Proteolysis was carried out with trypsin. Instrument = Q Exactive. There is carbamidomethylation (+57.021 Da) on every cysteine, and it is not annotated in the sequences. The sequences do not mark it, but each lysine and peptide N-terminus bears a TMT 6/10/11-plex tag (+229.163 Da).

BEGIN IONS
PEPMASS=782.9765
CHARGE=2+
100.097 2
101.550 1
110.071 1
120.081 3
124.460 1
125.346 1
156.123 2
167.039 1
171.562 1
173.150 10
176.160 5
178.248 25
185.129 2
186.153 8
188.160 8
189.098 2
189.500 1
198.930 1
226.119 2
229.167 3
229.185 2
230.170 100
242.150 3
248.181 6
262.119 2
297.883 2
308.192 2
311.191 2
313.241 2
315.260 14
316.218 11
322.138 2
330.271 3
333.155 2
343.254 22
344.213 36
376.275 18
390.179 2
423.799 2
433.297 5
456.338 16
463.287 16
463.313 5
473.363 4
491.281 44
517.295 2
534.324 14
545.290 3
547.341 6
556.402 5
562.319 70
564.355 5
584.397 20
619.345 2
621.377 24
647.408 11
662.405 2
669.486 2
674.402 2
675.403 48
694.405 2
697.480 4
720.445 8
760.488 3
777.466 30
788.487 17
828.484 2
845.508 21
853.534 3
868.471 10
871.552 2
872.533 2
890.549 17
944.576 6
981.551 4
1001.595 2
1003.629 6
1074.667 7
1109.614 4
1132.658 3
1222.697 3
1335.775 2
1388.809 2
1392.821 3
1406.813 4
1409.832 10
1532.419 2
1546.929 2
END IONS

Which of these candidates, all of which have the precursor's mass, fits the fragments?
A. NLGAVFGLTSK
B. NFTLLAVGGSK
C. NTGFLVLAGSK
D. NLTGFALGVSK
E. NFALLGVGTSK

The answer is NFALLGVGTSK, option E.

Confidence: 99%
Marked peaks: 376.275: y(1), 564.355: y(3), 621.377: y(4), 720.445: y(5), 777.466: y(6), 890.549: y(7), 1003.629: y(8), 1074.667: y(9), 344.213: b(1), 491.281: b(2), 562.319: b(3), 675.403: b(4), 788.487: b(5), 845.508: b(6), 944.576: b(7), 1001.595: b(8), 872.533: y(7)-H2O, 545.290: b(3)-NH3, 828.484: b(6)-NH3, 316.218: a(1), 463.287: a(2), 534.324: a(3), 647.408: a(4), 760.488: a(5), 185.129: int(AL), 120.081: immonium F, 230.170: tag ion